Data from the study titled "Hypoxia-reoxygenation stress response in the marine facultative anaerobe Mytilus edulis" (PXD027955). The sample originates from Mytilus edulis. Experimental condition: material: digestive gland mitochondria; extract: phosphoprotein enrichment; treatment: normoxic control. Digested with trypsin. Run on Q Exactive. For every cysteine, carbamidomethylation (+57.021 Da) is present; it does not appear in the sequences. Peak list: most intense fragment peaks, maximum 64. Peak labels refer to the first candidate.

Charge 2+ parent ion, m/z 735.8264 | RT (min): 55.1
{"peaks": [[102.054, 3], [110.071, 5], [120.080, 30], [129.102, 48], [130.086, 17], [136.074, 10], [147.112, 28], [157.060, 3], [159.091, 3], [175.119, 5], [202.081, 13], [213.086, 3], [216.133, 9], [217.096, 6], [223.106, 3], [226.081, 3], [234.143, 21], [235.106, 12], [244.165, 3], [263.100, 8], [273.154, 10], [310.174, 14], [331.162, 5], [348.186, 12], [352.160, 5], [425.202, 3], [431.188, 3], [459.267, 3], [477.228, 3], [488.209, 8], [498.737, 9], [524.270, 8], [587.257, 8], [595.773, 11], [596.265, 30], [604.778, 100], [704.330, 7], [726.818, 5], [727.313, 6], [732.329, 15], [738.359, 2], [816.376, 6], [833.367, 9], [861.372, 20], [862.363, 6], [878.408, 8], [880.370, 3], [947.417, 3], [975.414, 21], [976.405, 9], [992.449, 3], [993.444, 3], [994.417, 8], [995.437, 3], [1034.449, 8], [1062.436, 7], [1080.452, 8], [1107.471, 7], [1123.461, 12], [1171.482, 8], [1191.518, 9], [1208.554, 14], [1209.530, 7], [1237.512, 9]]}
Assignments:
102.054,imm E
120.080,imm F
129.102,y1-H2O
130.086,y1-NH3
147.112,y1
213.086,int(DP)
216.133,y2-H2O
234.143,y2
235.106,a2
263.100,b2
331.162,y3-NH3
348.186,y3
477.228,y4
498.737,y8^2
595.773,y10-H2O^2
596.265,y10-NH3^2
604.778,y10^2
726.818,p-H2O^2
727.313,p-NH3^2
732.329,int(PDRFSE)
976.405,b8-H2O
994.417,b8
1123.461,b9
1191.518,y10-NH3
1208.554,y10
1237.512,b10
ID: FDPDRFSEENSK [99%]
Modifications: none
Formula: C63H91N17O24
Monoisotopic mass: 1469.6423 Da
Error: -2.7 ppm
Share of listed intensity explained: 63%
Backbone bonds with an ion: 6 of 11
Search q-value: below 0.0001
Protein's organism: Mytilus edulis
Precursor neutral mass: 1469.638 Da
Residues the ladder does not order: F1-D2, P3-D4, R5-E8
Another precursor seems to contribute: SGGVDNGM[+15.9949]DVVDYK, 2+, precursor 736.32. Ions: b3 202.081, y2 310.174, y3 425.202, y4 524.270, y6 738.359, y10 1171.482